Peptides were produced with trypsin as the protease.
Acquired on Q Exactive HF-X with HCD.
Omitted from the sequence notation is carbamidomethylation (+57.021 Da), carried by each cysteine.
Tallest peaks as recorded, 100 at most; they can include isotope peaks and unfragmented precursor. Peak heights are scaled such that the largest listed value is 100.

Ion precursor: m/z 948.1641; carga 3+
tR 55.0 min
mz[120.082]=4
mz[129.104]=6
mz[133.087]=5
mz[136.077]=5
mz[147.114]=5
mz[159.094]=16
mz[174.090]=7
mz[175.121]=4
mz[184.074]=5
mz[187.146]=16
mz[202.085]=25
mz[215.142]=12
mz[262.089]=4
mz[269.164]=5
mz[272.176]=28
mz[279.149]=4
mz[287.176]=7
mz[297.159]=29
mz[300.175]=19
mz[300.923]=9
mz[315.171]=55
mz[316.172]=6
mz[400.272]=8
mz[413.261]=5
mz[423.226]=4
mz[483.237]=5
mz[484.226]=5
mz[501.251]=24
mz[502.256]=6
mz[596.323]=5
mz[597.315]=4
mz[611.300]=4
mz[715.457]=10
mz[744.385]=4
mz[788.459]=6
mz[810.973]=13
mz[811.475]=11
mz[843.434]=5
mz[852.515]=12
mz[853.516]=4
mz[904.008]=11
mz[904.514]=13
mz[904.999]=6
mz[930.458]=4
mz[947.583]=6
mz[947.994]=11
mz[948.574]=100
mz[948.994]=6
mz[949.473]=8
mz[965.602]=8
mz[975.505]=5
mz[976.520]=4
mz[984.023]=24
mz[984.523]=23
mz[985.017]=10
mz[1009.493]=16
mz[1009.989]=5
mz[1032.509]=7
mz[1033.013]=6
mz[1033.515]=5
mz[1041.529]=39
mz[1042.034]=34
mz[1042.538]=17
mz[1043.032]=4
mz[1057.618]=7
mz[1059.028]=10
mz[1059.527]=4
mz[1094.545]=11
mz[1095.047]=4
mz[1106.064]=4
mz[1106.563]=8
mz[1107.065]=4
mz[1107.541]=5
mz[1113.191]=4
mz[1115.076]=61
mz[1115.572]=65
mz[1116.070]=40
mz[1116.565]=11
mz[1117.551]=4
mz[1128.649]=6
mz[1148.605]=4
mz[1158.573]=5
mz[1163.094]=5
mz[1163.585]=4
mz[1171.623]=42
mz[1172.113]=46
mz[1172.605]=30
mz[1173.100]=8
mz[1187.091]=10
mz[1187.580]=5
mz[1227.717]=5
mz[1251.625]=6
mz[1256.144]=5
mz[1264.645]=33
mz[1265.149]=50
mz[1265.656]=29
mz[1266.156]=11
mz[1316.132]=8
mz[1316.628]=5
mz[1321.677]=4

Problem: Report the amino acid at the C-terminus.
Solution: Arginine, symbol R.

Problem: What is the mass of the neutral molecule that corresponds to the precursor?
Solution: Taking the proton mass 1.00728 off the m/z and then multiplying by 3 gives 2841.470 Da.

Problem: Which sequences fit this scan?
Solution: {"NSIWLFDCGEGTQQQILHTTLKPR": "high, 99%"}

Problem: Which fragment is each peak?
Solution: F immonium 120.082 | W immonium 159.094 | a2 174.090 | y1 175.121 | b2-H2O 184.074 | internal TL-CO 187.146 | b2 202.085 | internal TL 215.142 | y2 272.176 | a3 287.176 | b3-H2O 297.159 | internal IW 300.175 | b3 315.171 | b3 13C 316.172 | y3 400.272 | internal IWL 413.261 | b4-H2O 483.237 | b4-NH3 484.226 | b4 501.251 | b4 13C 502.256 | b5-H2O 596.323 | b5-NH3 597.315 | y6 715.457 | y14(2+) 810.973 | y14(2+) 13C 811.475 | y21(3+) 843.434 | y7 852.515 | y7 13C 853.516 | y16(2+) 904.008 | y16(2+) 13C 904.514 | y8 965.602 | y17-NH3(2+) 975.505 | y17(2+) 984.023 | y17(2+) 13C 984.523 | y17(2+) 13C2 985.017 | y18(2+) 1041.529 | y18(2+) 13C 1042.034 | y18(2+) 13C2 1042.538 | y18(2+) 13C3 1043.032 | y19-H2O(2+) 1106.064 | y19-NH3(2+) 1106.563 | y19-NH3(2+) 13C 1107.065 | y19(2+) 1115.076 | y19(2+) 13C 1115.572 | y19(2+) 13C2 1116.070 | y19(2+) 13C3 1116.565 | y20-NH3(2+) 1163.094 | y20-NH3(2+) 13C 1163.585 | y20(2+) 1171.623 | y21(2+) 1264.645 | y21(2+) 13C 1265.149 | y21(2+) 13C2 1265.656 | y21(2+) 13C3 1266.156